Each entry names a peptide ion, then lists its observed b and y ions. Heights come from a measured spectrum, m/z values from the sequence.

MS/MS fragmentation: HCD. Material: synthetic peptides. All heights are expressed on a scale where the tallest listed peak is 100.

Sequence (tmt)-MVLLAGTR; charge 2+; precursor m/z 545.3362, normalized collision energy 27
(175.119 100) [y1]
(361.211 59) [b1]
(404.225 16) [y4]
(460.279 50) [b2]
(517.309 50) [y5]
(573.363 52) [b3]
(630.393 57) [y6]
(686.447 55) [b4]
(729.462 61) [y7]
(757.484 43) [b5]
(814.506 27) [b6]
(915.553 41) [b7]

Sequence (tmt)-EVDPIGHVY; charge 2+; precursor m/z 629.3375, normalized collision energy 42
(182.081 2) [y1]
(359.213 18) [b1]
(418.208 1) [y3]
(458.281 12) [b2]
(573.308 100) [b3]
(670.361 22) [b4]
(783.445 19) [b5]
(840.466 41) [b6]

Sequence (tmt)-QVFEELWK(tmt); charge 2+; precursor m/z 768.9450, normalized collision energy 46
(358.229 100) [b1]
(376.276 29) [y1]
(457.297 38) [b2]
(562.355 21) [y2]
(604.366 20) [b3]
(675.439 6) [y3]
(733.408 29) [b4]
(804.482 3) [y4]
(862.451 23) [b5]
(933.524 2) [y5]
(975.535 4) [b6]
(1080.593 1) [y6]

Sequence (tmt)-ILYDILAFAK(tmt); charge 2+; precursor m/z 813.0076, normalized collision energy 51
(343.254 100) [b1]
(376.276 23) [y1]
(447.313 14) [y2]
(456.338 40) [b2]
(594.381 7) [y3]
(619.402 11) [b3]
(665.418 4) [y4]
(734.429 74) [b4]
(778.502 1) [y5]
(847.513 6) [b5]
(960.597 2) [b6]

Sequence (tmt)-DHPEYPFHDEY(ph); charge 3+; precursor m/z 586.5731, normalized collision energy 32
(241.632 9) [b2++]
(262.048 4) [y1]
(290.158 2) [b3++]
(345.197 27) [b1]
(354.679 56) [b4++]
(391.090 6) [y2]
(436.211 20) [b5++]
(444.152 5) [y6++]
(482.256 100) [b2]
(484.737 6) [b6++]
(506.117 9) [y3]
(525.684 2) [y7++]
(558.272 5) [b7++]
(626.801 3) [b8++]
(638.732 26) [y9++]
(643.176 16) [y4]
(684.315 6) [b9++]
(708.351 8) [b4]
(748.836 1) [b10++]
(790.244 5) [y5]
(871.415 5) [b5]
(887.297 30) [y6]
(1050.360 19) [y7]
(1115.536 3) [b7]
(1179.403 2) [y8]
(1276.456 2) [y9]

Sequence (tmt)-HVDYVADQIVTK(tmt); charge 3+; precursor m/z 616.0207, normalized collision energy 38
(291.166 31) [b3++]
(367.229 19) [b1]
(372.698 63) [b4++]
(376.276 45) [y1]
(422.232 31) [b5++]
(457.750 12) [b6++]
(466.298 12) [b2]
(477.323 99) [y2]
(515.264 24) [b7++]
(576.392 100) [y3]
(579.293 4) [b8++]
(581.324 58) [b3]
(635.835 1) [b9++]
(689.476 18) [y4]
(744.388 47) [b4]
(817.534 2) [y5]
(843.456 23) [b5]
(914.493 8) [b6]
(932.561 2) [y6]
(1003.599 2) [y7]
(1029.520 16) [b7]
(1157.579 9) [b8]

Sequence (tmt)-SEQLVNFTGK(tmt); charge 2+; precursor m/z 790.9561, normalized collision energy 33
(317.202 40) [b1]
(376.276 60) [y1]
(433.297 60) [y2]
(446.245 60) [b2]
(534.345 40) [y3]
(574.303 60) [b3]
(681.413 40) [y4]
(687.387 100) [b4]
(786.456 80) [b5]
(795.456 100) [y5]
(894.525 60) [y6]
(900.499 40) [b6]
(1007.609 40) [y7]
(1047.567 20) [b7]
(1148.615 20) [b8]
(1264.710 20) [y9]

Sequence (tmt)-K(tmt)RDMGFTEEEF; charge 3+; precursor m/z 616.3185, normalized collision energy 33
(166.086 100) [y1]
(295.129 3) [y2]
(372.268 4) [b2++]
(429.782 28) [b3++]
(495.302 2) [b4++]
(523.813 7) [b5++]
(587.428 2) [b1]
(597.347 16) [b6++]
(647.871 24) [b7++]
(712.392 86) [b8++]
(776.913 83) [b9++]
(841.435 37) [b10++]
(858.556 2) [b3]

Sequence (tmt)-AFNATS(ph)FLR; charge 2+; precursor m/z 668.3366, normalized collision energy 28
(175.119 100) [y1]
(288.203 16) [y2]
(301.207 52) [b1]
(435.271 71) [y3]
(448.276 23) [b2]
(562.319 16) [b3]
(633.356 31) [b4]
(734.403 17) [b5]
(1161.554 12) [b8]

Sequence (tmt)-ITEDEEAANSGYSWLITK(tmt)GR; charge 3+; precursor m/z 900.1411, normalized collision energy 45
(175.119 37) [y1]
(232.140 11) [y2]
(343.254 51) [b1]
(444.302 23) [b2]
(573.345 30) [b3]
(589.398 9) [y3]
(595.366 3) [y8++]
(688.371 100) [b4]
(690.446 13) [y4]
(803.530 20) [y5]
(817.414 72) [b5]
(916.614 15) [y6]
(946.457 78) [b6]
(1017.494 36) [b7]
(1088.531 15) [b8]
(1102.693 10) [y7]
(1189.725 13) [y8]
(1202.574 8) [b9]
(1352.789 3) [y9]
(1409.810 4) [y10]
(1496.842 4) [y11]

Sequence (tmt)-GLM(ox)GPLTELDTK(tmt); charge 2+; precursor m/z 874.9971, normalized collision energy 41
(287.192 50) [b1]
(376.276 32) [y1]
(400.276 49) [b2]
(477.323 100) [y2]
(547.311 8) [b3]
(592.350 20) [y3]
(604.333 6) [b4]
(705.434 20) [y4]
(814.469 3) [b6]
(834.477 19) [y5]
(915.517 2) [b7]
(935.525 14) [y6]
(1044.560 3) [b8]
(1048.609 3) [y7]
(1145.661 7) [y8]
(1202.683 10) [y9]
(1272.671 2) [b10]